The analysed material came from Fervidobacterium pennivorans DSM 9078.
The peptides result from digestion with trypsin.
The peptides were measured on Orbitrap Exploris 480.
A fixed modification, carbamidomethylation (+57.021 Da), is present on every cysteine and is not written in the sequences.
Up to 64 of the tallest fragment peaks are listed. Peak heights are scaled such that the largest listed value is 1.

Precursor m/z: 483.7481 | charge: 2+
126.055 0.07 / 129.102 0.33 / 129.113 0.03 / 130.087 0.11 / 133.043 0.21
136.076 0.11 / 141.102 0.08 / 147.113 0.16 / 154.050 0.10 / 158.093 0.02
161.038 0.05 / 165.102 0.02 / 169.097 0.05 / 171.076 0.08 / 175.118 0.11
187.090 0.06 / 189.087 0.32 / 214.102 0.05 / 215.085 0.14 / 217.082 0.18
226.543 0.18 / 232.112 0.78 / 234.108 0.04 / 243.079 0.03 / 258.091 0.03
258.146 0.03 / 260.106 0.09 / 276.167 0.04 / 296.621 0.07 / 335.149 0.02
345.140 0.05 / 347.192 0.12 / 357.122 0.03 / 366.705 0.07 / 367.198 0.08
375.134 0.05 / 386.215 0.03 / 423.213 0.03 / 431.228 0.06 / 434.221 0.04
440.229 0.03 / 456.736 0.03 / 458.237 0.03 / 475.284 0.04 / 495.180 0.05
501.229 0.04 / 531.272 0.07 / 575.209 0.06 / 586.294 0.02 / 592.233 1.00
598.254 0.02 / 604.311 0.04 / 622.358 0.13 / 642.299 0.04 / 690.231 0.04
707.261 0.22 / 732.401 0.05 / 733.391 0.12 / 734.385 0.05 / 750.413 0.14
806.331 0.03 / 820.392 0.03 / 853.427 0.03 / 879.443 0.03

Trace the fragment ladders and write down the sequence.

The precursor, m/z 483.7481 with charge state 2+, has neutral mass 965.482 Da.

y ions in order from the C-terminus, measured from water plus a proton (19.018):
y1 147.113: +128.095 = K
y3 347.192: +200.079 = a gap (could be A + E, in either order)
y4 475.284: +128.092 = K
y5 622.358: +147.074 = F
y6 750.413: +128.055 = Q
y7 879.443: +129.030 = E
Step from the final y ion to the whole peptide (MH+): 87.05 = S

b series (read from the N-terminus; start 1.007, a proton):
b2 217.082: +216.075 = a gap (could be D + T, or E + S, in either order)
b3 345.140: +128.058 = Q
b ion 820.392: +475.252 = residues not identified by this step
MH+ minus water minus the last b ion: 128.09 = K

These singly charged ions give only part of the sequence: SEQFK[200.079]K.

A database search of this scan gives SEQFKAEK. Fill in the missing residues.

AE accounts for the 200.079 gap (calc. 200.080).
Peptide mass: 965.482 Da (calculated).

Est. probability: 99%
Interpreted peaks: 147.113 -> y1+ | 347.192 -> y3+ | 475.284 -> y4+ | 622.358 -> y5+ | 750.413 -> y6+ | 879.443 -> y7+ | 440.229 -> y7++ | 217.082 -> b2+ | 345.140 -> b3+ | 820.392 -> b7+ | 129.102 -> y1-H2O+ | 130.087 -> y1-NH3+ | 258.146 -> y2-H2O+ | 732.401 -> y6-H2O+ | 733.391 -> y6-NH3+ | 366.705 -> y6-H2O++ | 367.198 -> y6-NH3++ | 431.228 -> y7-H2O++ | 189.087 -> a2+